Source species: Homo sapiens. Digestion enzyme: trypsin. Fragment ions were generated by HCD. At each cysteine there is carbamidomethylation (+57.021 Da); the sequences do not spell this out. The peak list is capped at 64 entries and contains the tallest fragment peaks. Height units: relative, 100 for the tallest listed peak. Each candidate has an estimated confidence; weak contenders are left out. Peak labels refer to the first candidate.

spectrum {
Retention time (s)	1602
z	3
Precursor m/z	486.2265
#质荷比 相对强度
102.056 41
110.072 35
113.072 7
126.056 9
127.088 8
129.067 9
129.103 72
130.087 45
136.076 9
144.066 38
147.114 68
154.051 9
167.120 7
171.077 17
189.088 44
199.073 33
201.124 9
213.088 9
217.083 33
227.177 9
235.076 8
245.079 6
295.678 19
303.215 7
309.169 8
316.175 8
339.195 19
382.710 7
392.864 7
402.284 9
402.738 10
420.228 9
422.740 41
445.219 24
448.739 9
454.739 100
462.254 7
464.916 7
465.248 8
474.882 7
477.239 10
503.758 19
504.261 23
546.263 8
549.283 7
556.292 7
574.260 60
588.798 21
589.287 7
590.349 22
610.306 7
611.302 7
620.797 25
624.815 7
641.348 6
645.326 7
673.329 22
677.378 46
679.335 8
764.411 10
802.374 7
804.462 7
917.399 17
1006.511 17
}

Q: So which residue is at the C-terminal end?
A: Lysine, written K.

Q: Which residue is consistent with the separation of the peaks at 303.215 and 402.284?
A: Subtraction gives 99.069, which matches the residue mass of valine (V) (99.068).

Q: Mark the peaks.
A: 147.114 y1, 303.215 y2, 402.284 y3, 590.349 y5, 295.678 y5(2+), 677.378 y6, 339.195 y6(2+), 764.411 y7, 382.710 y7(2+), 1006.511 y10, 503.758 y10(2+), 620.797 y12(2+), 217.083 b2, 129.103 y1-18, 130.087 y1-17, 588.798 y12-64(2+), 199.073 b2-18, 189.088 a2, 504.261 y10(2+)+i

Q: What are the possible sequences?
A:
1. DTSM(ox)GNASSGMVRK - confident, 99%

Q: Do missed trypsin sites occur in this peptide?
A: missed=1; after R13.

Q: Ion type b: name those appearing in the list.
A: b2.

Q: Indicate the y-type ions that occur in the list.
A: y1, y2, y3, y5, y6, y7, y10 and y12.

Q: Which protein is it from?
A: E3 ubiquitin-protein ligase RNF113A (RNF113A, O15541), residues 167 to 180.